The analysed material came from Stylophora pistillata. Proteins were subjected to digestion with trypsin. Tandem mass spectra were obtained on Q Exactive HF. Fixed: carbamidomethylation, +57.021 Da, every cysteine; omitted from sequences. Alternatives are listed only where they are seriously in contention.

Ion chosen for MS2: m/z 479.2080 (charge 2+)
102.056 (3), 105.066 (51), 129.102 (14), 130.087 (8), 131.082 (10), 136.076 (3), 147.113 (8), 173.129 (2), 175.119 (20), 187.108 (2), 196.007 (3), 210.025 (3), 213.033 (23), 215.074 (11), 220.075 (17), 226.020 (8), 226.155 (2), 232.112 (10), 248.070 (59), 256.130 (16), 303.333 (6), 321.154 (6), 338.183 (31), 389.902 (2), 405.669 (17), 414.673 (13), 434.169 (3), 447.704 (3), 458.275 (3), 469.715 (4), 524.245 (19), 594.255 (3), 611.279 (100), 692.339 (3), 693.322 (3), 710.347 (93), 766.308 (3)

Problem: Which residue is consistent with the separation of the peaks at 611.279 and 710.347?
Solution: A difference of 99.068 is observed; it matches valine (V), residue mass 99.068.

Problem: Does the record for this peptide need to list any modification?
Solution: Nope.

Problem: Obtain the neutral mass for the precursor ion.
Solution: Using (m/z − 1.00728) × 2, the mass is 956.401 Da.

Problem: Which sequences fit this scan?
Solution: SCVSGEYR
Chance of being right: 99%

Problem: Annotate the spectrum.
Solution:
- 611.28: y5
- 710.35: y6
- 248.07: b2
- 338.18: y2
- 175.12: y1
- 524.25: y4
- 220.08: a2
- 321.15: y2-NH3
- 693.32: y6-NH3
- 136.08: imm Y
- 692.34: y6-H2O
- 594.26: y5-NH3
- 102.06: imm E
- 434.17: b4
- 187.11: int VS

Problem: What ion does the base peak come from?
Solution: m/z 611.279 is due to y5, that is, the last 5 residues (SGEYR), charge 1+.